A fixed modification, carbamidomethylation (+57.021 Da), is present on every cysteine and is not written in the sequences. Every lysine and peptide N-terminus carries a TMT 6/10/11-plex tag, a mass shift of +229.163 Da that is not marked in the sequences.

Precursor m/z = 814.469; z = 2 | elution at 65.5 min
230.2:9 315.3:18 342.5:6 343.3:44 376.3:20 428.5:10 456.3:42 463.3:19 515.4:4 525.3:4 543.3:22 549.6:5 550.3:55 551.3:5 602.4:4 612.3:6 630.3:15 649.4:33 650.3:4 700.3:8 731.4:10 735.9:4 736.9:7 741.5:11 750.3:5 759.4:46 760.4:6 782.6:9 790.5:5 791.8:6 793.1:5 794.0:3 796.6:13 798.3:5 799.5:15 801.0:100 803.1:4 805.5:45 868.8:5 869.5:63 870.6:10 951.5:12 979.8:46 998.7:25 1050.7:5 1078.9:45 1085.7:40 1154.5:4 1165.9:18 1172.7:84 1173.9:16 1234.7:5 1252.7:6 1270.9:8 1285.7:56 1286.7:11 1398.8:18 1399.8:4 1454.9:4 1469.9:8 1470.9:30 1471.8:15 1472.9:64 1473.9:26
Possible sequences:
- LISSEGYVSSK - confident
Mods: only the fixed ones
Elemental formula: C67[13C]8H124N14[15N]2O23
Calculated mass: 1626.9234 Da
Intensity explained: 66%
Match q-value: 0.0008
Observed mass: 1626.923 Da
Cleavage: one end was not made by the enzyme
Interpreted peaks:
315.3,a1
343.3,b1
376.3,y1
428.5,a2
456.3,b2
463.3,y2
515.4,a3
525.3,b3-H2O
543.3,b3
550.3,y3
551.3,y3 isotope
602.4,a4
612.3,b4-H2O
630.3,b4
649.4,y4
650.3,y4 isotope
731.4,a5
741.5,b5-H2O
759.4,b5
760.4,b5 isotope
798.3,b6-H2O
805.5,prec-H2O++
869.5,y6
870.6,y6 isotope
951.5,a7
998.7,y7
1050.7,a8
1078.9,b8
1085.7,y8
1154.5,y9-H2O
1165.9,b9
1172.7,y9
1173.9,y9 isotope
1234.7,b10-H2O
1252.7,b10
1285.7,y10
1286.7,y10 isotope

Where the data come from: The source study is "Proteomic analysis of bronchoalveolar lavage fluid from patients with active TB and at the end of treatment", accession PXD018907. Taxon: Homo sapiens. Experimental condition: material: bronchoalveolar lavage fluid supernatant; mixed groups: active TB pretreatment and end of treatment in one TMT set; extract: albumin and IgG depleted, C18 StageTip fractionated peptides; fraction: fraction 6. Protein digestion was performed with trypsin. Recorded with CID fragmentation (instrument: Orbitrap Fusion Lumos). Fragment tolerance: 0.5 m/z.